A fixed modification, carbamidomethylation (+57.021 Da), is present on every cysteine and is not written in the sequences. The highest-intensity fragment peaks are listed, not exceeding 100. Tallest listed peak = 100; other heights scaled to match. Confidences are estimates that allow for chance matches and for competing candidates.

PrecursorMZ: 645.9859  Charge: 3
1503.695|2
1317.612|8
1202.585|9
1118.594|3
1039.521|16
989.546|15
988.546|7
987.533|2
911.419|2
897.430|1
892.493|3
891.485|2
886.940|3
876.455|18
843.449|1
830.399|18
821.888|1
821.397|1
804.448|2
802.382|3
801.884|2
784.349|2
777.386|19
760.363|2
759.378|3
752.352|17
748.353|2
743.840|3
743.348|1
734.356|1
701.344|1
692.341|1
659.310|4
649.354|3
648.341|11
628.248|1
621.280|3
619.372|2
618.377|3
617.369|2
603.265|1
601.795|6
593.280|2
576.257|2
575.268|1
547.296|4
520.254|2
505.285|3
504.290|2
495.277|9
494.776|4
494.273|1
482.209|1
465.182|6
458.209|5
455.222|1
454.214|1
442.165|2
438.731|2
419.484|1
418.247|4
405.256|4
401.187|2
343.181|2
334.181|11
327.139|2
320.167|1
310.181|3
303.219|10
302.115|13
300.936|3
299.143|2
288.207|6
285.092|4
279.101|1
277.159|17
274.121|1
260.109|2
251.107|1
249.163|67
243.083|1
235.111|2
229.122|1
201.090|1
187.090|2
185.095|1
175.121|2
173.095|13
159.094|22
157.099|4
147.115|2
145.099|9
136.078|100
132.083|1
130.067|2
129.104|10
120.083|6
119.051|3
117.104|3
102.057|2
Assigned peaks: 102.06 [E immonium], 129.10 [y1-H2O], 136.08 [Y immonium], 147.12 [y1], 157.10 [int. GV], 159.09 [W immonium], 229.12 [int. VE], 249.16 [a2], 251.11 [int. DY-CO], 274.12 [int. WD-CO], 277.16 [b2], 279.10 [int. DY], 299.14 [int. YY-CO], 302.12 [int. WD], 303.22 [y2], 327.14 [int. YY], 334.18 [b3], 343.18 [int. GVW], 401.19 [int. VWD], 418.25 [y3], 438.73 [y7++], 442.17 [int. DYY], 458.21 [int. GVWD], 465.18 [int. WDY], 547.30 [y4], 593.28 [y9-NH3++], 601.80 [y9++], 628.25 [int. WDYY], 648.34 [y5], 659.31 [y10++], 734.36 [b6], 743.35 [y11-H2O++], 743.84 [y11-NH3++], 752.35 [y11++], 759.38 [y6-H2O], 760.36 [y6-NH3], 777.39 [y6], 801.88 [y12++], 802.38 [y12++ iso1], 821.40 [y13-H2O++], 821.89 [y13-NH3++], 830.40 [y13++], 876.46 [y7], 886.94 [y14++], 897.43 [b7], 1039.52 [y8], 1202.59 [y9], 1317.61 [y10], 1503.70 [y11]
Match: YLGVWDYYVETEDRK
Confidence: almost certain, 99%
Modified residues: none | Monoisotopic mass: 1934.9050 Da | Precursor error: +15.9 ppm | Intensity explained: 74% | Backbone bonds with an ion: 14 of 14 | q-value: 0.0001 | Source protein: Uncharacterized protein (CNY62_02905, A0A291BW23) | Species: Brochothrix thermosphacta | Precursor neutral mass: 1934.936 Da | Order taken from the database: none

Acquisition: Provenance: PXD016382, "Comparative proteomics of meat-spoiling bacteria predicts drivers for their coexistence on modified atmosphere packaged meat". Sample conditions: material: bacterial cells; medium: meat simulation medium; time: exponential growth phase. Protease: trypsin. Peptides were fragmented with HCD and the spectra were recorded on Q Exactive HF-X.